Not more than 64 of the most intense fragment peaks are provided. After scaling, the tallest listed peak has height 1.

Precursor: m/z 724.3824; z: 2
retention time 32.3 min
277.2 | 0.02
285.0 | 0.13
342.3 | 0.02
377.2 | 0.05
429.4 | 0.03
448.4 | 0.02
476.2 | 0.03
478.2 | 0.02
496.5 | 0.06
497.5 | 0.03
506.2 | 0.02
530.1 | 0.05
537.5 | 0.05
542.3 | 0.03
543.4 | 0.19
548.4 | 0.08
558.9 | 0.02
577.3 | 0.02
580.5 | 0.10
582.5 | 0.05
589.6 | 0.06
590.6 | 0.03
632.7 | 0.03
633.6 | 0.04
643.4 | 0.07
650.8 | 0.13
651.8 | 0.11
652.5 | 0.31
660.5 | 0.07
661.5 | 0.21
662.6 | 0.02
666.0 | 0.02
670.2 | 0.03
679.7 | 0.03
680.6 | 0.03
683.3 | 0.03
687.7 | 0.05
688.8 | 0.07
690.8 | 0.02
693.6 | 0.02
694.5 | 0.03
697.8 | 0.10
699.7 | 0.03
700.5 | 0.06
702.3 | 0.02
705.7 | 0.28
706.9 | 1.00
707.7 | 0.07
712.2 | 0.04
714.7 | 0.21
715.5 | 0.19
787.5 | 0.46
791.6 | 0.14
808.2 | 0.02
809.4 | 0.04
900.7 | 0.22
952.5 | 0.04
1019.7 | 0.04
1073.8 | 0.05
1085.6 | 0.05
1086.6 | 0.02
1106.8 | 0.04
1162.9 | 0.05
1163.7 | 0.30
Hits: {"FHGSLIGPHGTYR(+6.02)": 0.99}
Mods: a heavy SILAC label on R13; Chemical formula: C60[13C]6H96N20O17; Calculated monoisotopic mass: 1446.7464 Da; Backbone bonds with an ion: 6 of 12; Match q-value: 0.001; From protein: Protein SCP160 (SCP160, P06105); Location: 723-735; Precursor neutral mass: 1446.750 Da
Explained peaks: 1163.7 y11, 650.8 y12++, 285.0 b2, 342.3 b3, 542.3 b5, 712.2 b7, 809.4 b8, 694.5 b7-H2O

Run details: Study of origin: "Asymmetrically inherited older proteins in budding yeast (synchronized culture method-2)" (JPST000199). The sample is from Saccharomyces cerevisiae. The sample: run type: fraction series; material: daughter cells; time: one synchronized cell cycle from virgin G1 cells; fraction: 21. The digesting enzyme was trypsin. MS/MS acquired on LTQ Orbitrap. Expect fragment mass errors of up to 0.5 m/z.